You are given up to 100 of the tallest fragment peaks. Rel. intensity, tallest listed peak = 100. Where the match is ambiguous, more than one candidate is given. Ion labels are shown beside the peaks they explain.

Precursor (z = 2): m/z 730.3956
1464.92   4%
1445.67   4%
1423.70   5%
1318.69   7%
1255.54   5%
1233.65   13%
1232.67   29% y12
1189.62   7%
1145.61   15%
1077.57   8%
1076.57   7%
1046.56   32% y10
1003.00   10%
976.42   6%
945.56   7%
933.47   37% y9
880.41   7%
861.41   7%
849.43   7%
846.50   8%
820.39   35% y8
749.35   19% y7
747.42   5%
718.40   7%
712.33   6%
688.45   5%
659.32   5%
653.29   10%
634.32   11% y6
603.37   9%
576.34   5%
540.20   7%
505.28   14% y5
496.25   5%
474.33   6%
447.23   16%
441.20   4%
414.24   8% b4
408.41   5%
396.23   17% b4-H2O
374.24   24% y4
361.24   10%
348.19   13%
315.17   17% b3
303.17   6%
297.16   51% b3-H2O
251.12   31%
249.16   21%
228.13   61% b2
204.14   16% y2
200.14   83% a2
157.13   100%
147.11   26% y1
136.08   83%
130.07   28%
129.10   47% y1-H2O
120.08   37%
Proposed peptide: NLSVLLADEMGLGK (secure, 99%)
Modified residues: none; Chemical formula: C63H110N16O21S; Theoretical neutral mass: 1458.7752 Da; Precursor error: +1.0 ppm; Matched intensity: 49%; Protein match: Chromodomain-helicase-DNA-binding protein 1 homolog, putative (PF3D7_1023900, Q8IJG6); Organism: Plasmodium falciparum; Precursor neutral mass: 1458.777 Da; Order not shown by the fragments: N1-L2, G11-L12

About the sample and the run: Sample organism: Plasmodium falciparum 3D7. Recorded for this sample: strain: 3D7. The digest was prepared with trypsin. Recorded with HCD fragmentation (instrument: Q Exactive HF-X).